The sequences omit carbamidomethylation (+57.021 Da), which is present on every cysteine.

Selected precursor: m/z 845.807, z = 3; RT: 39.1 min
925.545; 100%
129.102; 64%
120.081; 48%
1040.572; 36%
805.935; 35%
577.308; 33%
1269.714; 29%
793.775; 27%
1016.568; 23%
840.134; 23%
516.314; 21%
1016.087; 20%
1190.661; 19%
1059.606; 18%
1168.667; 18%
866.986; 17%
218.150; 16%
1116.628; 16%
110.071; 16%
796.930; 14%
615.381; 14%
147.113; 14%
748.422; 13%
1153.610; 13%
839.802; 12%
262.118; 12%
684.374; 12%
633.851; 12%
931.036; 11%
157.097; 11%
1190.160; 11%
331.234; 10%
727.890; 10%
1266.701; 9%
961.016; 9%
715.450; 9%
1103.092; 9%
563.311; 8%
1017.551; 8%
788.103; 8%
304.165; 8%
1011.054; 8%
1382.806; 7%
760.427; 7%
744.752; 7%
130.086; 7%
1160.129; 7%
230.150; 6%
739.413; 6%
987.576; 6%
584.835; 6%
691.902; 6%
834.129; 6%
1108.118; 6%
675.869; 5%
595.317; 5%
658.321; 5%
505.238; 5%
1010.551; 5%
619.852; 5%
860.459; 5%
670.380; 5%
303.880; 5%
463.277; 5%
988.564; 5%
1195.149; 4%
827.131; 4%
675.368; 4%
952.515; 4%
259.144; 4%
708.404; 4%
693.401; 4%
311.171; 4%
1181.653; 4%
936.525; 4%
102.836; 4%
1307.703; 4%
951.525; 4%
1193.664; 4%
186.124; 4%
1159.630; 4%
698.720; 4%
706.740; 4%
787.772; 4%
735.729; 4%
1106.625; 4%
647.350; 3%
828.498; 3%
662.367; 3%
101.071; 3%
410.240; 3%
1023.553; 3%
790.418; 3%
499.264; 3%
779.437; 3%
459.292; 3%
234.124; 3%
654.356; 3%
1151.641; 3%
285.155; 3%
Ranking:
* GVFNSGLKGGVHLTKDPNVVGQLAK, high, 99%
Modified residues: none
Formula: C113H187N33O33
Theoretical neutral mass: 2534.3969 Da
Backbone bonds with an ion: 21 of 24
Precursor neutral mass: 2534.399 Da
Order not shown by the fragments: G1-V2, G10-V11, N18-V19
Assigned peaks:
925.545: y9
129.102: a2
120.081: Imm-F
1040.572: y10
805.935: b16++
577.308: b12++
1269.714: y12
793.775: y23+++
840.134: parent-NH3+++
516.314: y5
1016.087: y20++
1190.661: y23++ isotope
1059.606: y21++
1168.667: y11
866.986: y17++
218.150: y2
1116.628: y22++
110.071: Imm-H
796.930: b16-H2O++
615.381: y6
147.113: y1
748.422: b15++
1153.610: b12
839.802: parent-H2O+++
262.118: int FN
684.374: b14++
633.851: b13++
931.036: y18++
157.097: b2
1190.160: y23++
331.234: y3
1266.701: b13
961.016: b19++
1103.092: b22++
304.165: b3
1011.054: b20++ isotope
1382.806: y13
760.427: y14++
744.752: y22+++
130.086: y1-NH3
1160.129: b23++ isotope
230.150: y4++
739.413: b15-H2O++
987.576: y19++
584.835: y11++
691.902: y13++
1108.118: y22-NH3++
675.869: b14-H2O++ isotope
595.317: int PNVVGQ
658.321: b7-NH3
505.238: b5
1010.551: b20++
860.459: b9
463.277: y9++
1195.149: b24++
675.368: b14-H2O++
311.171: int PNV
1181.653: y23-NH3++
186.124: int KG
1159.630: b23++
828.498: y8
101.071: Imm-Q
410.240: int PNVV
1023.553: y10-NH3
459.292: y4
234.124: int FN-CO
1151.641: y11-NH3
285.155: int VGQ

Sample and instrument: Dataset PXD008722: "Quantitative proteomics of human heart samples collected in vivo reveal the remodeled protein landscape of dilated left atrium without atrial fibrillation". The sample was taken from Homo sapiens. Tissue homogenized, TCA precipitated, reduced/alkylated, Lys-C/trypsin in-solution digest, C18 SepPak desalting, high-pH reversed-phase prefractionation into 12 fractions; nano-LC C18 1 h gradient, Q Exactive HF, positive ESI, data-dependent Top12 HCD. The sample: material: right atrium biopsy; clinical group: mitral valve regurgitation; fraction: 5. Proteins were cut into peptides with trypsin. The peptide ions were fragmented by HCD.